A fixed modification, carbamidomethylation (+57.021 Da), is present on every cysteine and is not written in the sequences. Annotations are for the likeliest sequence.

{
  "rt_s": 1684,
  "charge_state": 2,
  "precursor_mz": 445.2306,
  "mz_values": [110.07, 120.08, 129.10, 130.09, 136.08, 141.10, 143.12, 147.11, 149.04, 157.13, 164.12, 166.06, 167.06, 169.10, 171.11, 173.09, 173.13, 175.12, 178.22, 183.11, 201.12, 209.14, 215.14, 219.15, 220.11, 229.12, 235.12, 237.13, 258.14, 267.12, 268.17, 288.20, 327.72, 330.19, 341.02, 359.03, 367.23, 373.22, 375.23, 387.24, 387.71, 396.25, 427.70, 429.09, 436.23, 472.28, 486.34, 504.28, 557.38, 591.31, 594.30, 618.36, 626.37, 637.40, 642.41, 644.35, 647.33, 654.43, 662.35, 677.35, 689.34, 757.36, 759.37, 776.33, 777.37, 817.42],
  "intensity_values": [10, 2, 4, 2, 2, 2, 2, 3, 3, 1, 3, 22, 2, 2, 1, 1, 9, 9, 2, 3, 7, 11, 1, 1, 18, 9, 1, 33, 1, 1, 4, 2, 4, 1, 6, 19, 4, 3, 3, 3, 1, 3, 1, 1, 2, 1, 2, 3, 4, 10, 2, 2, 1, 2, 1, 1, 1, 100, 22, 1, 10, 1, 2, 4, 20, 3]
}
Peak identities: {"y6": 689.34, "y1": 175.12, "a2": 173.13, "b2": 201.12, "b2-18": 183.11, "y3": 373.22, "precursor-18^2": 436.23, "b3": 258.14, "y4": 472.28}
Matches:
1. SLGCVPTR (90%)
Molecular formula: C36H64N12O12S; Monoisotopic mass: 888.4487 Da; Precursor error: -2.3 ppm; Intensity explained: 11%; Precursor neutral mass: 888.447 Da

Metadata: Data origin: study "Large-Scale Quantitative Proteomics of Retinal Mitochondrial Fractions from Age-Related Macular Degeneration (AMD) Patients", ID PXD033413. The sample was obtained from Homo sapiens. Experimental condition: material: retinal pigment epithelium, organelle-enriched fraction; clinical group: early AMD (Minnesota Grading System stage 2). For digestion, trypsin was used. These spectra were measured on Orbitrap Fusion Lumos.